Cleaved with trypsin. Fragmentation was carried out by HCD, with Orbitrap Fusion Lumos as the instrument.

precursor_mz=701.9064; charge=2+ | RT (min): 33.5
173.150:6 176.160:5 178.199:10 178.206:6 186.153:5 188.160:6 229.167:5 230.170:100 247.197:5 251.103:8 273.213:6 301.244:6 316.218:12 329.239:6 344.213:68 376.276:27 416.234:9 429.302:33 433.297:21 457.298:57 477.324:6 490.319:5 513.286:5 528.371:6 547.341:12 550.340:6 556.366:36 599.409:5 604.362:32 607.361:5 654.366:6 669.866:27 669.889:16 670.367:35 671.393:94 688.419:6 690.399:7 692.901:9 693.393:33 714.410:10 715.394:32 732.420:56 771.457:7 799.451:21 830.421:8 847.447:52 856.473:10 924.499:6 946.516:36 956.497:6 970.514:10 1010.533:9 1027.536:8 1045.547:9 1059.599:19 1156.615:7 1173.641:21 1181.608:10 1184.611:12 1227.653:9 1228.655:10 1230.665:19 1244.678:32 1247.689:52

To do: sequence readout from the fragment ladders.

A precursor at m/z 701.9064 with charge 2+ means a neutral mass of 1401.798 Da.

y ladder from the C-terminus, baseline water + proton = 19.018:
y1 376.276: +357.258 = K(+229.16)
y2 433.297: +57.021 = G
y3 547.341: +114.044 = N
y4 604.362: +57.021 = G
y5 732.420: +128.058 = Q
y6 847.447: +115.027 = D
y7 946.516: +99.069 = V
y8 1059.599: +113.083 = L/I
Going from the last y ion to the whole peptide (MH+): 343.21 = N with the terminal +229.16

The b-ion series, read from the N-terminus, with a start of 1.007 (one proton):
b1 344.213: +343.206 = N with the terminal +229.16
b2 457.298: +113.085 = L/I
b3 556.366: +99.068 = V
b4 671.393: +115.027 = D
b5 799.451: +128.058 = Q
b6 856.473: +57.022 = G
b7 970.514: +114.041 = N
b8 1027.536: +57.022 = G
Delta mass, final b ion to full peptide (MH+ minus water): 357.26 = K(+229.16)

It matches [TMT6plex]-NLVDQGNGK[TMT6plex], which is 1401.798 Da by calculation. Note that the steps do not separate L from I.

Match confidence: confident
Assigned peaks: cleaved tag (230.170), a1 (316.218), b1 (344.213), y1 (376.276), a2 (429.302), y2 (433.297), b2 (457.298), a3 (528.371), y3 (547.341), b3 (556.366), y4 (604.362), b4-NH3 (654.366), b4 (671.393), p-H2O²⁺ (692.901), p-NH3²⁺ (693.393), y5-NH3 (715.394), y5 (732.420), a5 (771.457), b5 (799.451), y6-NH3 (830.421), y6 (847.447), b6 (856.473), y7 (946.516), b7 (970.514), b8 (1027.536), y8 (1059.599)